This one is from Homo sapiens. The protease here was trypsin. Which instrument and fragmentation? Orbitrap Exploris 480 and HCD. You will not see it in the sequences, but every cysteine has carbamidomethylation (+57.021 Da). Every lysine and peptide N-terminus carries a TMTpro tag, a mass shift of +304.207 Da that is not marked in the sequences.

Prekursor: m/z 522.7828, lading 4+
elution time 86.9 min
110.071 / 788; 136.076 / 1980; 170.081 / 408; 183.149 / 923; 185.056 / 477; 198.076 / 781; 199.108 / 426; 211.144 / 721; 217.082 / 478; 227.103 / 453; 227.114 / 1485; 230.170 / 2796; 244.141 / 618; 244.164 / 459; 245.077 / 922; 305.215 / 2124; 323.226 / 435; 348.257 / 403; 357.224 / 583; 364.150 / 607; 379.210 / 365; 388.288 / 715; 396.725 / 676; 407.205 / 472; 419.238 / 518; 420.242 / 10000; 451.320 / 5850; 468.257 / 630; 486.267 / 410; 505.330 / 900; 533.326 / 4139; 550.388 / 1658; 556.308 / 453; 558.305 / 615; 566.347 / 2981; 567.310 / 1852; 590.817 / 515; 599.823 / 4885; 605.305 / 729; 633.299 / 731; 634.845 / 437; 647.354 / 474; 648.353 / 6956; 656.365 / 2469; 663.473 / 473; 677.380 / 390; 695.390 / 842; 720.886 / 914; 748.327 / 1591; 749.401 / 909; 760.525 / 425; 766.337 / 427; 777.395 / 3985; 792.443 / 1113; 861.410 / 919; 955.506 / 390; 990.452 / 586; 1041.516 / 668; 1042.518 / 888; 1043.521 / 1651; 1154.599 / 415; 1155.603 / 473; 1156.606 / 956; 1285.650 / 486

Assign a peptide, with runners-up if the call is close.
1. DLDELSRYPEDK [99%]

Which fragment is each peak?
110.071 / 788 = n/a; 136.076 / 1980 = Y immonium; 170.081 / 408 = n/a; 183.149 / 923 = n/a; 185.056 / 477 = n/a; 198.076 / 781 = n/a; 199.108 / 426 = internal PE-CO; 211.144 / 721 = n/a; 217.082 / 478 = internal DE-CO; 227.103 / 453 = internal PE; 227.114 / 1485 = n/a; 230.170 / 2796 = n/a; 244.141 / 618 = internal SR; 244.164 / 459 = n/a; 245.077 / 922 = internal DE; 305.215 / 2124 = intact tag; 323.226 / 435 = n/a; 348.257 / 403 = n/a; 357.224 / 583 = internal LSR; 364.150 / 607 = n/a; 379.210 / 365 = n/a; 388.288 / 715 = n/a; 396.725 / 676 = y4 2+; 407.205 / 472 = internal SRY; 419.238 / 518 = n/a; 420.242 / 10000 = b1; 451.320 / 5850 = y1; 468.257 / 630 = n/a; 486.267 / 410 = internal ELSR; 505.330 / 900 = a2; 533.326 / 4139 = b2; 550.388 / 1658 = n/a; 556.308 / 453 = y6 2+; 558.305 / 615 = b7-H2O 2+; 566.347 / 2981 = y2; 567.310 / 1852 = b7 2+; 590.817 / 515 = y7-H2O 2+; 599.823 / 4885 = y7 2+; 605.305 / 729 = n/a; 633.299 / 731 = n/a; 634.845 / 437 = n/a; 647.354 / 474 = y8-H2O 2+; 648.353 / 6956 = b3; 656.365 / 2469 = y8 2+; 663.473 / 473 = n/a; 677.380 / 390 = y3-H2O; 695.390 / 842 = y3; 720.886 / 914 = y9 2+; 748.327 / 1591 = n/a; 749.401 / 909 = a4; 760.525 / 425 = n/a; 766.337 / 427 = n/a; 777.395 / 3985 = b4; 792.443 / 1113 = y4; 861.410 / 919 = n/a; 955.506 / 390 = y5; 990.452 / 586 = n/a; 1041.516 / 668 = n/a; 1042.518 / 888 = n/a; 1043.521 / 1651 = n/a; 1154.599 / 415 = n/a; 1155.603 / 473 = n/a; 1156.606 / 956 = n/a; 1285.650 / 486 = n/a

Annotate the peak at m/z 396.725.
m/z 396.725 is labelled y4 2+, which refers to the last 4 residues (PEDK), charge 2+.

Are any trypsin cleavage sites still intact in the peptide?
1, after R7.

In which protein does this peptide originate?
Matrin-3 (MATR3, P43243), residues 121 to 132.

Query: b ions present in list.
b1, b2, b3, b4 and b7.